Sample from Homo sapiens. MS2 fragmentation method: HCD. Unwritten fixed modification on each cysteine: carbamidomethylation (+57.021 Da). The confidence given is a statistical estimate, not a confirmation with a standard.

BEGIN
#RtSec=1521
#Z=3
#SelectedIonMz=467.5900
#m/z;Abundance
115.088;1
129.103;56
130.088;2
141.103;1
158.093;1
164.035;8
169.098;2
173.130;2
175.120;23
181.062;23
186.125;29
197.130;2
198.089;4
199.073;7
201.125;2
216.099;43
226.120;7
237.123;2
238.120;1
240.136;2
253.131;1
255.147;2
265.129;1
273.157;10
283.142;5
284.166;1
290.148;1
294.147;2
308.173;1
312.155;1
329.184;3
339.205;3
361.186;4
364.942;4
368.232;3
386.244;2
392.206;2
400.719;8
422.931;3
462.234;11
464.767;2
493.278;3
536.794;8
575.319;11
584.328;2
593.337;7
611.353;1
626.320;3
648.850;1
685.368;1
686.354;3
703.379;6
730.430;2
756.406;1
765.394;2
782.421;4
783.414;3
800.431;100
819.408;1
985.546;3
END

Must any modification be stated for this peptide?
No reportable modification.

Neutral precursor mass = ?
Take the m/z, subtract 1.00728, multiply what remains by 3, and you get 1399.748 Da.

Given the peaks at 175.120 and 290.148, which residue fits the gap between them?
The spacing comes out at 115.028. That corresponds to aspartate (D), residue mass 115.027.

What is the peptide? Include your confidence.
SQLSGKPQLTADR
Est. probability: 0.99
Other contenders: none close

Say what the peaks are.
y7 = 800.431, b2 = 216.099, internal-GK = 186.125, y1 = 175.120, y4 = 462.234, y5 = 575.319, internal-SGK = 273.157, y10(2+) = 536.794, y7(2+) = 400.719, internal-PQ = 226.120, y11(2+) = 593.337, b2-17 = 199.073, y6 = 703.379, b2-18 = 198.089, y7-18 = 782.421, y3 = 361.186, internal-PQL = 339.205, y9(2+) = 493.278, internal-PQLTAD = 626.320, y6-17 = 686.354, b3 = 329.184, y9 = 985.546, y8(2+) = 464.767, internal-LSGK = 386.244, internal-LS = 201.125, y7-17(2+) = 392.206, internal-SGK-18 = 255.147, internal-LS-28 = 173.130, y11-18(2+) = 584.328, y12-17(2+) = 648.850, y1-17 = 158.093, y6-18 = 685.368, b3-17 = 312.155, y2 = 290.148

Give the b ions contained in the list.
b2 and b3.

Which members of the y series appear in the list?
y1, y2, y3, y4, y5, y6, y7, y8, y9, y10 and y11.